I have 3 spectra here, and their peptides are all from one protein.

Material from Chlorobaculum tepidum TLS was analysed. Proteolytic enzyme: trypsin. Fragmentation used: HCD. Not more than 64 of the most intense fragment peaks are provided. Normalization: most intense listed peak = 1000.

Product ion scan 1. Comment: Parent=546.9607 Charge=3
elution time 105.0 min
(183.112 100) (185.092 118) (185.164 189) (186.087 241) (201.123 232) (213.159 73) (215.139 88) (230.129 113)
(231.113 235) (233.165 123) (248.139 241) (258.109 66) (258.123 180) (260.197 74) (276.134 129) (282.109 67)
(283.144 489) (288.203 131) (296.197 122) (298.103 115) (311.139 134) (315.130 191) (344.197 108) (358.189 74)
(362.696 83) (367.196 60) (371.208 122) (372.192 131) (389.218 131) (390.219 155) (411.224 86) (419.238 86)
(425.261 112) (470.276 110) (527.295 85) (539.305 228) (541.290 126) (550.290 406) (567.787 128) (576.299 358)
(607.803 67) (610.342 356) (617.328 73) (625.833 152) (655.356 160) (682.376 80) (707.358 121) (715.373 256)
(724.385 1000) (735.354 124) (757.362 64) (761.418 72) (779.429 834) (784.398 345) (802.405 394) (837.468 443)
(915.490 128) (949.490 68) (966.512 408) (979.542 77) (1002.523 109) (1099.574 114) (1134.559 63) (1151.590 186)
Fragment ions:
mz,ion
288.20,y(2) +LR
425.26,y(3) +H
539.31,y(4) +N
610.34,y(5) +A
724.39,y(6) +N
362.70,y(6)^2
837.47,y(7) +I
419.24,y(7)^2
966.51,y(8) +E
1151.59,y(10) +GQ
576.30,y(10)^2
625.83,y(11)^2 +V
682.38,y(12)^2 +I
276.13,b(2) +QF
389.22,b(3) +I
802.41,b(7)
915.49,b(8) +I
707.36,y(6)-NH3
949.49,y(8)-NH3
1134.56,y(10)-NH3
567.79,y(10)-NH3^2
258.12,b(2)-H2O
371.21,b(3)-H2O
372.19,b(3)-NH3
470.28,b(4)-H2O
527.30,b(5)-H2O
655.36,b(6)-H2O
784.40,b(7)-H2O
248.14,a(2)
541.29,prec-NH3^3
185.16,int. IV-CO
186.09,int. GQ
213.16,int. IV
258.11,int. QE
315.13,int. GQE
Sequence: QFIVGQEINANHLR
Probability: 0.99

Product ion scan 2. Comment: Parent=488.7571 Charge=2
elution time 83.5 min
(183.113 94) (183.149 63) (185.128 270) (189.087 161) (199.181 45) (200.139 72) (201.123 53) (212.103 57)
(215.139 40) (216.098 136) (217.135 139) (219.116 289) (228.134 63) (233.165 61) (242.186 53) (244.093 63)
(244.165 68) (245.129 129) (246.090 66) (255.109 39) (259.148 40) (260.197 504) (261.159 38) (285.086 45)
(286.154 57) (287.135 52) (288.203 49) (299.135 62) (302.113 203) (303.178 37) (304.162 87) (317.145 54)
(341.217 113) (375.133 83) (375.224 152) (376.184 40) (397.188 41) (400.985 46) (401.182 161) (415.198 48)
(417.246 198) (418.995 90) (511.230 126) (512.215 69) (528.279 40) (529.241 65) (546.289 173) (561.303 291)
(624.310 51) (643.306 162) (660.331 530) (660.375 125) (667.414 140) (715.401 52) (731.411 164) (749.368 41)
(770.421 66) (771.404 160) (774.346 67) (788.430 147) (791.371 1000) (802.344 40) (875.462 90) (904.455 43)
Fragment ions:
mz,ion
260.20,y(2) +IK
375.22,y(3) +D
561.30,y(4) +W
660.38,y(5) +V
788.43,y(6) +Q
875.46,y(7) +S
189.09,b(2) +TS
317.15,b(3) +Q
242.19,y(2)-H2O
770.42,y(6)-H2O
771.40,y(6)-NH3
299.14,b(3)-H2O
401.18,int. VWD
415.20,int. WDI
529.24,int. QVWD
Sequence: TSQVWDIK
Probability: 0.99
Probable co-eluting peptide: ALMNELER (2+), giving b(2) 185.13, y(2) 304.16, y(3) 417.25, y(4) 546.29, y(5) 660.33, y(6) 791.37, y(7) 904.46

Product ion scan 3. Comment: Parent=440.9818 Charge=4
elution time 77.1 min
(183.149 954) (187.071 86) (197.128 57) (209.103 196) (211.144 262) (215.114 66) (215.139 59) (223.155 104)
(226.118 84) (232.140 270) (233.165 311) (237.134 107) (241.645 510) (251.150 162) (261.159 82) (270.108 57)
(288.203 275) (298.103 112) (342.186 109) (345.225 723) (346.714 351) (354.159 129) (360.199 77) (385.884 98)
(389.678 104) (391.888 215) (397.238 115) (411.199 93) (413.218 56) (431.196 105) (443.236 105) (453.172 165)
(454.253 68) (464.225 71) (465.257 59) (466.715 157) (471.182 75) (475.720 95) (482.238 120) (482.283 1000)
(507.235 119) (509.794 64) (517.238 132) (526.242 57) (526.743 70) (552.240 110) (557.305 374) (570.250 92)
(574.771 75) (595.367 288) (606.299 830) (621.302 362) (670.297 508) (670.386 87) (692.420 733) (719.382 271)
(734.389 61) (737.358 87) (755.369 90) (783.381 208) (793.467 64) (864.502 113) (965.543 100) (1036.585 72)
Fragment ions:
mz,ion
232.14,y(2) +GR
345.23,y(3) +L
482.28,y(4) +H
241.65,y(4)^2
595.37,y(5) +L
692.42,y(6) +P
346.71,y(6)^2
793.47,y(7) +T
397.24,y(7)^2
864.50,y(8) +A
1036.59,y(10) +AT
391.89,y(11)^3 +H
215.11,y(2)-NH3
465.26,y(4)-NH3
509.79,y(10)-H2O^2
298.10,b(3)-NH3
471.18,b(5)-H2O
570.25,b(6)-H2O
354.16,b(7)-H2O^2
389.68,b(8)-H2O^2
475.72,b(10)-H2O^2
526.24,b(11)-H2O^2
574.77,b(12)-H2O^2
183.15,int. PL-CO
187.07,int. GE
209.10,int. HA
211.14,int. PL
223.16,int. LH-CO
237.13,int. VH
251.15,int. LH
411.20,int. SSVH
526.74,b(11)-H2O^2 iso1
Sequence: QGESSVHATATPLHLGR
Probability: 0.99

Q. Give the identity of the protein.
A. ComA2 protein (comA2, Q8KCU2).

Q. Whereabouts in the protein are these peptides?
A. QFIVGQEINANHLR (85-98), QGESSVHATATPLHLGR (102-118), TSQVWDIK (119-126).

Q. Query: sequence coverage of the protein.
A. 26% coverage, from 39 of 149 residues.